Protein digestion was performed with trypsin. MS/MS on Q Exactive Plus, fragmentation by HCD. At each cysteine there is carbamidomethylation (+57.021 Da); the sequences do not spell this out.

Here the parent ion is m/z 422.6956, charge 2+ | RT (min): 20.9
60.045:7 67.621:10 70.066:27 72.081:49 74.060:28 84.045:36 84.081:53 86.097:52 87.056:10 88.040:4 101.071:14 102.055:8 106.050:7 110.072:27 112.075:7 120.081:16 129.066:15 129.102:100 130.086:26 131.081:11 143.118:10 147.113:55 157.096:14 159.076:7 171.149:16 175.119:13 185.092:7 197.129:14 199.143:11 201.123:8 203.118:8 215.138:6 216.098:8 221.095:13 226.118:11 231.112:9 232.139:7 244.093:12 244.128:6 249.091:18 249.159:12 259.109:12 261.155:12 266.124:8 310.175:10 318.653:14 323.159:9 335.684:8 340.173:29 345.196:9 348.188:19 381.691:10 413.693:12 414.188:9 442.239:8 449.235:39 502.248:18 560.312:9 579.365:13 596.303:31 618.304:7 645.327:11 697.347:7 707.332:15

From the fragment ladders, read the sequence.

Precursor m/z = 422.6956, charge = 2+, neutral mass = 843.377 Da.

For the y series, read from the C-terminus and start from water plus a proton (19.018):
y1 147.113: +128.095 = K
y2 261.155: +114.042 = N
y3 348.188: +87.033 = S
y4 449.235: +101.047 = T
y5 596.303: +147.068 = F
y6 697.347: +101.044 = T
From the final y ion to the whole peptide (MH+): 147.04 = M(+15.99)

With a calculated mass of 843.380 Da, M[Oxidation]TFTSNK is the matched peptide.

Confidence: 0.99
Peaks accounted for: imm(S) 60.045, imm(T) 74.060, imm(K-NH3) 84.081, imm(N) 87.056, imm(F) 120.081, y1-H2O 129.102, y1-NH3 130.086, y1 147.113, b2-CH4SO 185.092, a2 221.095, y2-NH3 244.128, b2 249.091, y2 261.155, y6-H2O 2+ 340.173, y3 348.188, p-H2O 2+ 413.693, p-NH3 2+ 414.188, y4 449.235, y5 596.303, y6 697.347